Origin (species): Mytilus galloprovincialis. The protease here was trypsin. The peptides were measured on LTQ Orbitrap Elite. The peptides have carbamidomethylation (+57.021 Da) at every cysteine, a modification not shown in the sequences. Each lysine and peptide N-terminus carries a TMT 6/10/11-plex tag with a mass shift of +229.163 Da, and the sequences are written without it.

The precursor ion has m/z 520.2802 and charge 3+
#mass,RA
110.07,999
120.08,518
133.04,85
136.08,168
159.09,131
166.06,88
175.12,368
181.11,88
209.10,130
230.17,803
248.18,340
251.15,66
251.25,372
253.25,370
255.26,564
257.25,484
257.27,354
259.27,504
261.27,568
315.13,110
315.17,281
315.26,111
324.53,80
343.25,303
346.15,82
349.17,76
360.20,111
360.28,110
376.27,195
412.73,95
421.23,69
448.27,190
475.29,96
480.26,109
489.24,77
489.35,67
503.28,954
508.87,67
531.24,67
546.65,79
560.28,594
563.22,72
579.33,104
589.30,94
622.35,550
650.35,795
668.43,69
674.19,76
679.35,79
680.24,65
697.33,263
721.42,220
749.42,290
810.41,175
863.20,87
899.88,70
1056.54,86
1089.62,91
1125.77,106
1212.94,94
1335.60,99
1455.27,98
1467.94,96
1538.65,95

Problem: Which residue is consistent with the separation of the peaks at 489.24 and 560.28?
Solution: The distance between the peaks is 71.04, which fits the residue mass of alanine (A), 71.04.

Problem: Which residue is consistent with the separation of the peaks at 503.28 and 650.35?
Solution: The residue mass of phenylalanine (F) is 147.07, which matches the gap of 147.07.

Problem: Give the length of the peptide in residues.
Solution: A total of 11 residues.

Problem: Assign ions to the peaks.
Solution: y1 (175.12), y3 (360.20), y4 (489.24), y5 (560.28), y6 (697.33), y6++ (349.17), y7 (810.41), b1 (343.25), b2 (503.28), b3 (650.35), b4 (749.42), a1 (315.26), a2 (475.29), a3 (622.35), a4 (721.42), internal HA-CO (181.11), internal HA (209.10), internal LH (251.15), internal AEN (315.13), imm(H) (110.07), imm(F) (120.08), imm(C(cam)) (133.04), cleaved tag (230.17)

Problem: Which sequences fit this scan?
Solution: LCFVLHAENAR - almost certain, 99%

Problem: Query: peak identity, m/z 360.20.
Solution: You are looking at y3 at m/z 360.20, which corresponds to the last 3 residues (NAR), charge 1+.

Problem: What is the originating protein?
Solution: Meteorin-like protein (MGAL_10B038308, A0A8B6BYM0), residues 80 to 90.

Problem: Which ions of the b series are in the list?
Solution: b1, b2, b3 and b4.